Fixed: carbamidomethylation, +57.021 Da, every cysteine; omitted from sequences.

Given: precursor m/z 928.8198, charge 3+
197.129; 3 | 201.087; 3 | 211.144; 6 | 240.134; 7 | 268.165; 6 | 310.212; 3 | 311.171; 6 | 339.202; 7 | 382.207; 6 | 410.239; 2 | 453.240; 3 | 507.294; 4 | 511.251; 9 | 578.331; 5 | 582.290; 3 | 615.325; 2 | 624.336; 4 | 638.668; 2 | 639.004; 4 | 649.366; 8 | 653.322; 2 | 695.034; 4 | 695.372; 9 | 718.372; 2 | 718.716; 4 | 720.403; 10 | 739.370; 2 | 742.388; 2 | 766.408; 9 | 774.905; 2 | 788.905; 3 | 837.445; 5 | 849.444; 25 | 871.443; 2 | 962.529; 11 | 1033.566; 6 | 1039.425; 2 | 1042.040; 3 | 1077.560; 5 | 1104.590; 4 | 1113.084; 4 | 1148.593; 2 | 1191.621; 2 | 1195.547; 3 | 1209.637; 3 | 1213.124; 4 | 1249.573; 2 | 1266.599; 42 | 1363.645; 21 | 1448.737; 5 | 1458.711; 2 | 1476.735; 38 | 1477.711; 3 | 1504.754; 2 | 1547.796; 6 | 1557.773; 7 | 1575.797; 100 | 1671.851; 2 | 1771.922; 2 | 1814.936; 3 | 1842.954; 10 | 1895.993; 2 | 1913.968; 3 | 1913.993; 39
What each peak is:
b15: 1575.797
b12: 1266.599
b19: 1913.993
b14: 1476.735
b13: 1363.645
b18: 1842.954
int. PAAAAE: 511.251
int. PVAA: 339.202
int. AAP: 240.134
b15-H2O: 1557.773
b3-NH3: 268.165
b4-H2O: 382.207
b2-NH3: 211.144
int. AAPA: 311.171
a15: 1547.796
a14: 1448.737
int. PVAAPA: 507.294
y14: 1209.637
int. VP: 197.129
int. EA: 201.087
b11: 1195.547
int. PLV: 310.212
y10: 871.443
b17: 1771.922
b14-H2O: 1458.711
b19-H2O: 1895.993
y14-H2O: 1191.621
b12-NH3: 1249.573
Match: VKGDLGHETEEAPLVPVAAPAAAAELAAS
Conf.: very likely, 90%
Calculated mass: 2783.4341 Da
Precursor error: +1.2 ppm
Matched intensity: 67%
Backbone bonds with an ion: 8 of 28
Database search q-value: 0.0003
Source protein: Coatomer subunit delta (SMACR_01924, A0A8S8ZHH7)
Organism: Sordaria macrospora
Neutral mass: 2783.438 Da
Peptide ends: one end was not made by the enzyme
Residues the ladder does not order: V1-E11, P16-V17, P20-S29

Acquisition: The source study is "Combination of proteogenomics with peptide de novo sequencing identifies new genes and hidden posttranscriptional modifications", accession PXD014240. Species sampled: Sordaria macrospora. Digestion enzyme: trypsin.